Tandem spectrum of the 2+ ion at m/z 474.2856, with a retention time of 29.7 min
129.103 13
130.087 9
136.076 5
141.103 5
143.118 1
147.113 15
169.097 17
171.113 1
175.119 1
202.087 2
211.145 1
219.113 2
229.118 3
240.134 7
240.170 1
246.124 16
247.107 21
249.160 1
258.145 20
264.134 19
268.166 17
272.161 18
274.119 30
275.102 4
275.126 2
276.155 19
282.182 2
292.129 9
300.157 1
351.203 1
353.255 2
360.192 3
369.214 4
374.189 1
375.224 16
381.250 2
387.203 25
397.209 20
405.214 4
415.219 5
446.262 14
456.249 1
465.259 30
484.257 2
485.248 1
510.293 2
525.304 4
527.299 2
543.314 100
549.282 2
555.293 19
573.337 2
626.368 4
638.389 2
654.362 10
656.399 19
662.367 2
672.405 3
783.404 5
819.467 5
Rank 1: unknown
Neutral mass: 946.557 Da
Several fragments fit a peptide of similar m/z: QYIPAVEK (2+, m/z 474.27): y1 147.113, y2 276.155, b2 292.129, y3 375.224, b3 405.214, y4 446.262, y5 543.314, y6 656.399

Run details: The origin of the sample is Moorella thermoacetica ATCC 39073. Experimental condition: strain: ATCC 39073. For digestion, trypsin was used. Acquisition: HCD on Orbitrap Fusion Lumos.